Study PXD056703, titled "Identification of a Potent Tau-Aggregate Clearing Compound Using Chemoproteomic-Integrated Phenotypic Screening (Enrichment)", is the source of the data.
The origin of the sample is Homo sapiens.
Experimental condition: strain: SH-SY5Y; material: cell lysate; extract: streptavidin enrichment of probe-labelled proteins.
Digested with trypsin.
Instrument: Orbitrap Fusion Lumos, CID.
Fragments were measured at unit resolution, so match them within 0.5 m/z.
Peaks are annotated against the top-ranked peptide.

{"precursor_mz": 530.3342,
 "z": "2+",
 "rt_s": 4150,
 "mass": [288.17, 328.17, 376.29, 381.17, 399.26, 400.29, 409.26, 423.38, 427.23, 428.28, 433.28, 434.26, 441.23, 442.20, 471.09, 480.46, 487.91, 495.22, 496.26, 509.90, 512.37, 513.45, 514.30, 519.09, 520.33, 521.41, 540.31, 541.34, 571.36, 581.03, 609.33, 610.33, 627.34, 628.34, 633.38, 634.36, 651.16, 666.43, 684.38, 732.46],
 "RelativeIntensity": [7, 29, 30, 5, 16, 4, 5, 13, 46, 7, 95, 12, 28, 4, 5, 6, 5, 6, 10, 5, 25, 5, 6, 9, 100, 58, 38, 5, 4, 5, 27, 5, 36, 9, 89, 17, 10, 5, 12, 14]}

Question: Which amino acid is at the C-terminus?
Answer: K (lysine).

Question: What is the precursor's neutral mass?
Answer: Subtract 1.00728 from the m/z and multiply the result by 2: 1058.654 Da.

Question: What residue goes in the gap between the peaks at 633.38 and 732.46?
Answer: They sit 99.08 apart, and that matches valine (V) (residue mass 99.07).

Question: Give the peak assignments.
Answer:
- b3, 328.17
- y1, 376.29
- a4, 399.26
- b4-18, 409.26
- y6^2, 423.38
- b4, 427.23
- b4 iso1, 428.28
- y2, 433.28
- y2 iso1, 434.26
- a5, 512.37
- y3, 520.33
- b5, 540.31
- b5 iso1, 541.34
- b6-18, 609.33
- b6-18 iso1, 610.33
- b6, 627.34
- b6 iso1, 628.34
- y4, 633.38
- y4 iso1, 634.36
- b7-18, 666.43
- b7, 684.38
- y5, 732.46

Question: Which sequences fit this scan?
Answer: VDLVLSGK[TMT6plex]
Conf.: very high, 99%
Other contenders: none in contention

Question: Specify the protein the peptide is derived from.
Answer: G protein-regulated inducer of neurite outgrowth 1 (GPRIN1, Q7Z2K8), residues 281 to 288.

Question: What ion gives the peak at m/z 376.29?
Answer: m/z 376.29 is assigned as y1, that is, the last residue (K), charge 1+.

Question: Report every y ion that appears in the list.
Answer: y1, y2, y3, y4, y5 and y6.